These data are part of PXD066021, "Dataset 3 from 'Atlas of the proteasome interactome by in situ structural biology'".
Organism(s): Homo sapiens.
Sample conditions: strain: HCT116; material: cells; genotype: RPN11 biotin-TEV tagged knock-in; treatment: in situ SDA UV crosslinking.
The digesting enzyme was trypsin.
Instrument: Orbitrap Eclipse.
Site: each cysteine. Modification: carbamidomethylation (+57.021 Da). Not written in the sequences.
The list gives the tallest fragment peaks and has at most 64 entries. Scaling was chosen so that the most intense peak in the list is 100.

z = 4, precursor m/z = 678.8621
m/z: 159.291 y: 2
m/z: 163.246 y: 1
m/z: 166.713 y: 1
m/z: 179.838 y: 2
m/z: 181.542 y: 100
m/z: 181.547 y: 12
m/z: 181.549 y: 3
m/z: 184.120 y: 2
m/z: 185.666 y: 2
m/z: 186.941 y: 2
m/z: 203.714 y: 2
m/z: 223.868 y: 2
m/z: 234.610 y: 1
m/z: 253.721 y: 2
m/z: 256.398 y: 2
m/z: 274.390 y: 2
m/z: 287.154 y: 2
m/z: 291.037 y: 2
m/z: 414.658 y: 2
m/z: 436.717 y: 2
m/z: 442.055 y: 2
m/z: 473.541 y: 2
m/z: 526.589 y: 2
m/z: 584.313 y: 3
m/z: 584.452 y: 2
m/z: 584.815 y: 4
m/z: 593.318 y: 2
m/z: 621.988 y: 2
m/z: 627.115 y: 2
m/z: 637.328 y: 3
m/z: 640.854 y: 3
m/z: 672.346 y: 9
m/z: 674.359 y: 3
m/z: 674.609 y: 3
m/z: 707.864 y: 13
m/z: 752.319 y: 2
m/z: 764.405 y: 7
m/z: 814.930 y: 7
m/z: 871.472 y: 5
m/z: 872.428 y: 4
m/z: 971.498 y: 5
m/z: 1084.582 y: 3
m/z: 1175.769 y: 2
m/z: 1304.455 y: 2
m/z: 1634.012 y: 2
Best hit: QRMDILDVLTLAAQELSRPGCLGR
Reliability: strong, 90%
Mods: only the fixed ones
Elemental formula: C114H198N36O36S2
Calculated mass: 2711.4211 Da
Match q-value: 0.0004
Observed mass: 2711.419 Da
Residues the ladder does not order: Q1-D7, A13-R24
Explained peaks:
436.717 b7++
584.313 b10-H2O++
584.815 b10-H2O++ 13C
593.318 b10++
640.854 b11-H2O++
672.346 y12++
674.359 precursor-H2O++++
674.609 precursor-NH3++++
707.864 y13++
764.405 y14++
814.930 y15++
871.472 y16++
872.428 b7+
971.498 b8+
1084.582 b9+